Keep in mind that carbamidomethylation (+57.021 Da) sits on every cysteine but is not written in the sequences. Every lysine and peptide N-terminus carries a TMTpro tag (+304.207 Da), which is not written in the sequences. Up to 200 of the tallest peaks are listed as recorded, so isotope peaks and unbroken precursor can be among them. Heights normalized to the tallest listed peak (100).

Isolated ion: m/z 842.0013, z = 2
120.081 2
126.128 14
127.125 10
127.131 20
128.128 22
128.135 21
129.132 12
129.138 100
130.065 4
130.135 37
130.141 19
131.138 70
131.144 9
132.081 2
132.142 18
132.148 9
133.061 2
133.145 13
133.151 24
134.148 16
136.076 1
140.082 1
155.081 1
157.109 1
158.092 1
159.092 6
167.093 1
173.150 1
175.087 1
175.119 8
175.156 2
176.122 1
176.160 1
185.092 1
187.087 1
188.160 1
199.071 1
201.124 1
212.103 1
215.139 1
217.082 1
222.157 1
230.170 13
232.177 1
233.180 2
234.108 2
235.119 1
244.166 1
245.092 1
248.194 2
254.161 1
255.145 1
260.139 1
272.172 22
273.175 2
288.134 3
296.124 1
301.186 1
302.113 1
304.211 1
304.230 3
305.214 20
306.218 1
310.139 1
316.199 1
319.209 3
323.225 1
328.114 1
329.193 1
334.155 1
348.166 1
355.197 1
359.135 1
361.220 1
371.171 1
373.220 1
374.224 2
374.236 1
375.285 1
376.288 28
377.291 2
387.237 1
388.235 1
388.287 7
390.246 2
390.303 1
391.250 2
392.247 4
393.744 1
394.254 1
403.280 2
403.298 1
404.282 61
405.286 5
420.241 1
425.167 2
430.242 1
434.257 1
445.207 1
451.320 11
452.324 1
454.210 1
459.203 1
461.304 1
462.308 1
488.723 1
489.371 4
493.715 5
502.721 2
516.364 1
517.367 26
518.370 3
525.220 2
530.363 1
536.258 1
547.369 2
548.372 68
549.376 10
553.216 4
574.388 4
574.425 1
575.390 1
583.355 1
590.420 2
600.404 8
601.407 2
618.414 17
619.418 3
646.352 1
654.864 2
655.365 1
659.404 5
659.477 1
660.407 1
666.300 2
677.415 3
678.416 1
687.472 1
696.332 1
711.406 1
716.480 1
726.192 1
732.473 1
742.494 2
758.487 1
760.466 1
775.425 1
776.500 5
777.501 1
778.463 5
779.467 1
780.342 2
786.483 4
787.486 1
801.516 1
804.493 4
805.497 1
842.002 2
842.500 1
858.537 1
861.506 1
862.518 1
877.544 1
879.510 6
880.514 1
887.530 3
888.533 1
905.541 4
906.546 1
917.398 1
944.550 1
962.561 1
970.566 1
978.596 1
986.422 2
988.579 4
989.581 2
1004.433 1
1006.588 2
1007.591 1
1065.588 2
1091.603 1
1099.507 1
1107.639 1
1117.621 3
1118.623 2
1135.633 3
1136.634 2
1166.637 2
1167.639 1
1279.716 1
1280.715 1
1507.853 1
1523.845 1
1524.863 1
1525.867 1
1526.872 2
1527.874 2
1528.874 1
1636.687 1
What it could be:
- VITWTTEPK 0.99
Precursor mass error: -1.2 ppm; Cleavages seen: 8 of 8; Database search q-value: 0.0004; Protein match: CLIP-associating protein 2 (Clasp2, Q99JD4); Species: Rattus norvegicus; Observed mass: 1681.988 Da
Peak labels: y1 at 451.320, y2 at 548.372, y3 at 677.415, y4 at 778.463, y5 at 879.510, y6 at 1065.588, y7 at 1166.637, y8 at 1279.716, b1 at 404.282, b2 at 517.367, b3 at 618.414, b4 at 804.493, b5 at 905.541, b6 at 1006.588, b7 at 1135.633, y2-H2O at 530.363, y3-H2O at 659.404, y5-H2O at 861.506, b3-H2O at 600.404, b4-H2O at 786.483, b5-H2O at 887.530, b6-H2O at 988.579, b7-H2O at 1117.621, a1 at 376.288, a2 at 489.371, a3 at 590.420, a4 at 776.500, a5 at 877.544, a6 at 978.596, a7 at 1107.639, prec^2 at 842.002, internal IT at 215.139, internal TW-CO at 260.139, internal TW at 288.134, W immonium at 159.092, cleaved tag at 305.214, reporter ion at 126.128, reporter ion at 127.125, reporter ion at 127.131, reporter ion at 128.128, reporter ion at 128.135, reporter ion at 129.132, reporter ion at 129.138, reporter ion at 130.135, reporter ion at 130.141, reporter ion at 131.138, reporter ion at 131.144, reporter ion at 132.142, reporter ion at 132.148, reporter ion at 133.145, reporter ion at 133.151, reporter ion at 134.148, cleaved tag M+1 at 306.218, a1 M+1 at 377.291, b1 M+1 at 405.286, y1 M+1 at 452.324, b2 M+1 at 518.370, y2 M+1 at 549.376, b3-H2O M+1 at 601.407, b3 M+1 at 619.418, y3-H2O M+1 at 660.407, y3 M+1 at 678.416, a4 M+1 at 777.501, y4 M+1 at 779.467, b4-H2O M+1 at 787.486, b4 M+1 at 805.497, prec^2 M+1 at 842.500, y5 M+1 at 880.514, b5-H2O M+1 at 888.533, b5 M+1 at 906.546, b6-H2O M+1 at 989.581, b6 M+1 at 1007.591, b7-H2O M+1 at 1118.623, b7 M+1 at 1136.634, y7 M+1 at 1167.639, y8 M+1 at 1280.715

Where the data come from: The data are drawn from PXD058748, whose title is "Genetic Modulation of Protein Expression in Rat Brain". The sample is from Rattus norvegicus. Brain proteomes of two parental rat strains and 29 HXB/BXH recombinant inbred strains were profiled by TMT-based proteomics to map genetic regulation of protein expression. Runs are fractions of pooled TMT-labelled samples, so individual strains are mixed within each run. The sample: material: whole brain. Digested with trypsin. Fragmentation by HCD; spectra measured on Orbitrap Fusion.